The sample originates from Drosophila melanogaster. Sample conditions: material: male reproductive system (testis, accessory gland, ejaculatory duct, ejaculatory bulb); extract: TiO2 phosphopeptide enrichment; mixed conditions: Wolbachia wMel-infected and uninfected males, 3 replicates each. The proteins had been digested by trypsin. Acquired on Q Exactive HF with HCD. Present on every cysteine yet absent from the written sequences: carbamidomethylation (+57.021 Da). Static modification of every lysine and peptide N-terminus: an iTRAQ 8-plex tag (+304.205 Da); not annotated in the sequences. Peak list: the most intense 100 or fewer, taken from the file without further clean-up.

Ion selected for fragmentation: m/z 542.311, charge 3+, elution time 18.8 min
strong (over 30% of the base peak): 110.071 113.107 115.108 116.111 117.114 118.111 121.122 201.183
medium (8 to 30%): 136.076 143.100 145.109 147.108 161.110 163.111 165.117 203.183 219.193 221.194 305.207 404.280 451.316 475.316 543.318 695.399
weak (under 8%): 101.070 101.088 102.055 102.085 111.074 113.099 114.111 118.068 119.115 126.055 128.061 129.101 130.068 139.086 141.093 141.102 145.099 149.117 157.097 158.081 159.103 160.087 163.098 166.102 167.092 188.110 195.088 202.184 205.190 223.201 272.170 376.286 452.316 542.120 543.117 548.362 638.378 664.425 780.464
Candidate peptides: {"VAYGHENVK": "99%"}
Mods: only the fixed ones
Molecular formula: C59[13C]14H117N19[15N]2O20
Monoisotopic mass: 1623.9194 Da
Explained intensity: 68%
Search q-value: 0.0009
Protein match: Voltage-dependent anion-selective channel (porin, Q94920)
Location: 115-123
Measured neutral mass: 1623.911 Da
Fragment ions: 116.11 -> reporter, 117.11 -> reporter, 118.11 -> reporter, 115.11 -> reporter, 110.07 -> immonium H, 113.11 -> reporter, 121.12 -> reporter, 451.32 -> y1, 404.28 -> b1, 136.08 -> immonium Y, 695.40 -> b4, 475.32 -> b2, 114.11 -> reporter, 119.12 -> reporter, 111.07 -> immonium H iso1, 638.38 -> b3, 664.43 -> y3, 376.29 -> a1, 102.06 -> immonium E, 452.32 -> y1 iso1